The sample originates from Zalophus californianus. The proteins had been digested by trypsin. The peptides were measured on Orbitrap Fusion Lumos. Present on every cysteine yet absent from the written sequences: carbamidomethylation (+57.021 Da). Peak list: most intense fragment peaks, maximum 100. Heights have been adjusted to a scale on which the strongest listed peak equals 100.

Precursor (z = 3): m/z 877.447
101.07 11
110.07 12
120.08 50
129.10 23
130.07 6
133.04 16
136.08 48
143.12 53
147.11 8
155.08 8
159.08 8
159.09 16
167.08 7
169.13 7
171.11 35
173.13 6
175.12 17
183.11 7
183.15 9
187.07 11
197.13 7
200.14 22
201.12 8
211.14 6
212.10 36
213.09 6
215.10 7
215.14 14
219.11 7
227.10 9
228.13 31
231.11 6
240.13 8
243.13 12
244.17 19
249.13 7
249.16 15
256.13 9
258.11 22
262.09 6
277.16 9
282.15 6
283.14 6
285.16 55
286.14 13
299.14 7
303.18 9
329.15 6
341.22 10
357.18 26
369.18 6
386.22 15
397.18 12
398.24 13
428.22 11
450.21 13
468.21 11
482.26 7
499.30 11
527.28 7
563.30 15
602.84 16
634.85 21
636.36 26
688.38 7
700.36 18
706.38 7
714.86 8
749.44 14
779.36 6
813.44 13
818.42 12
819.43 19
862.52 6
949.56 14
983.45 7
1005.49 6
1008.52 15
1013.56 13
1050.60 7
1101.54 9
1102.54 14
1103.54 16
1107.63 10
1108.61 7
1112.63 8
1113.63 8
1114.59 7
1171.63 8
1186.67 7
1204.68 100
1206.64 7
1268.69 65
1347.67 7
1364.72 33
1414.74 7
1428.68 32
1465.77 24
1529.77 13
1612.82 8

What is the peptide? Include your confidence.
* GINLEAVDAAFTCPGTSLLHIM[+15.9949]AGR (prob. 90%)

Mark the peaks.
1204.68 [y12-CH4SO], 1268.69 [y12], 285.16 [b3], 143.12 [a2], 120.08 [immonium F], 171.11 [b2], 1364.72 [y13-CH4SO], 357.18 [int. NLE], 636.36 [y6-CH4SO], 1465.77 [y14-CH4SO], 258.11 [int. DAA], 634.85 [y12++], 700.36 [y6], 175.12 [y1], 133.04 [immonium C(cam)], 602.84 [y12-CH4SO++], 386.22 [y4-CH4SO], 563.30 [y5], 949.56 [y9-CH4SO], 749.44 [y7-CH4SO], 286.14 [int. AVD], 1529.77 [y14], 813.44 [y7], 1013.56 [y9], 450.21 [y4], 398.24 [b4], 110.07 [immonium H], 499.30 [y5-CH4SO], 428.22 [int. NLEA], 341.22 [int. INL], 1107.63 [y11-CH4SO], 303.18 [y3], 256.13 [int. PGT], 714.86 [y13++], 1171.63 [y11], 1612.82 [y15-CH4SO], 1114.59 [y10], 1050.60 [y10-CH4SO], 527.28 [b5]

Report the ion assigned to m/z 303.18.
That's y3 at m/z 303.18, in other words the last 3 residues (AGR), charge 1+.

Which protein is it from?
Hemopexin (HPX, A0A6J2C3G1), residues 355 to 379.